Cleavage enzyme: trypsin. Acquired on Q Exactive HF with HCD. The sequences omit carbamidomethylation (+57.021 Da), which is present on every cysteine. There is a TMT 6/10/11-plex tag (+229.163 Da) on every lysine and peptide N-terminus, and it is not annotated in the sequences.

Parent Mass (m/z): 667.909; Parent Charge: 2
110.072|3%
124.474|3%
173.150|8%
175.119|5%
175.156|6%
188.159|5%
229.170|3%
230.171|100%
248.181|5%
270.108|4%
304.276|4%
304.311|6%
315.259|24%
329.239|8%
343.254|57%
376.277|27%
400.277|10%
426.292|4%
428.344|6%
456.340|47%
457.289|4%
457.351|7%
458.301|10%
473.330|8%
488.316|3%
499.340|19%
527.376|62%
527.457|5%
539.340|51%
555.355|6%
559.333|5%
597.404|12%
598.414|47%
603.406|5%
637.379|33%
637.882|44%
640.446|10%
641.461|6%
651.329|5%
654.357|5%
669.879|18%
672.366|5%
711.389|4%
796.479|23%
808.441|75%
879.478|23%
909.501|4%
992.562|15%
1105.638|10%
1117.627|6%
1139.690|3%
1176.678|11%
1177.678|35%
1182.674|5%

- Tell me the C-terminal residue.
  Residue: lysine (K).

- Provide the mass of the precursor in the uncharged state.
  1333.803 Da; that is (m/z − 1.00728) times 2.

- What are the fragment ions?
  376.277 -> y1+ +K, 539.340 -> y2+ +Y, 711.389 -> y4+ +GN(deam), 808.441 -> y5+ +P, 879.478 -> y6+ +A, 992.562 -> y7+ +L, 343.254 -> b1+ +L, 456.340 -> b2+ +L, 527.376 -> b3+ +A, 796.479 -> b6+ +PGN(deam), 315.259 -> a1+, 428.344 -> a2+, 270.108 -> PGN(deam) internal, 230.171 -> cleaved tag

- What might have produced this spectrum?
  * LLAPGN(deam)YK [0.99]

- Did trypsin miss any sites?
  No missed sites.

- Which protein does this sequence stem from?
  Carboxypeptidase E (Cpe, A0ABZ3NNB1), residues 413 to 420.

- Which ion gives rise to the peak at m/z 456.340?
  The peak at m/z 456.340 belongs to b2+, i.e. the first 2 residues (LL), charge 1+.